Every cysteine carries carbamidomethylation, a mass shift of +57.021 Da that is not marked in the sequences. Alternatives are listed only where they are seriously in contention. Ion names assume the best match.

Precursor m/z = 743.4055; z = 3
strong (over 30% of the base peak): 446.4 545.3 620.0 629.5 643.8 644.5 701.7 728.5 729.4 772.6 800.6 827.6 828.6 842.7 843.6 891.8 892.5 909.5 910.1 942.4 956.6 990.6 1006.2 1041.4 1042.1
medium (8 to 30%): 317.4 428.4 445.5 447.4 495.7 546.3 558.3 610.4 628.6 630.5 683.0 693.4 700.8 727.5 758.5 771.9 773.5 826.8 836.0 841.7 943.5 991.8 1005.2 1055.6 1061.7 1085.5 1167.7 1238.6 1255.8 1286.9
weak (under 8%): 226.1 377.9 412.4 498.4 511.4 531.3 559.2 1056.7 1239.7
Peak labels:
317.4,y3
446.4,y4
545.3,y5
644.5,y6
772.6,y7
843.6,y8
990.6,y9
1061.7,y10
531.3,y10 2+
1286.9,y12
643.8,y12 2+
701.7,y13 2+
800.6,y15 2+
836.0,y16 2+
558.3,b5
629.5,b6
728.5,b7
827.6,b8
1167.7,b11
1238.6,b12
620.0,b12 2+
693.4,b13 2+
842.7,b16 2+
956.6,b18 2+
1006.2,b19 2+
428.4,y4-H2O
377.9,y7-H2O 2+
511.4,b10-H2O 2+
447.4,y4 iso1
546.3,y5 iso1
559.2,b5 iso1
630.5,b6 iso1
773.5,y7 iso1
828.6,b8 iso1
991.8,y9 iso1
1239.7,b12 iso1
Match: MLAELAVVDPQAFAQVVEVAK (99%)
Modified residues: none
Calculated monoisotopic mass: 2227.1922 Da
Backbone bonds with an ion: 14 of 20
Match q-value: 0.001

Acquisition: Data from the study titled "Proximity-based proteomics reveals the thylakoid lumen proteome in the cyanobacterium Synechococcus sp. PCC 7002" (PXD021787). Species in the dataset: Synechococcus sp. and Picosynechococcus sp. PCC 7002. The sample: strain: PCC 7002; material: cells; medium: A+ medium, 37 °C, continuous light; treatment: biotin-phenol 2.5 mM 30 min then H2O2 10 mM 1 min (APEX2 labelling); extract: streptavidin enrichment of biotinylated proteins, on-bead trypsin digest. Proteolytic enzyme: trypsin. Run on Q Exactive HF-X. Fragment tolerance: 0.5 m/z.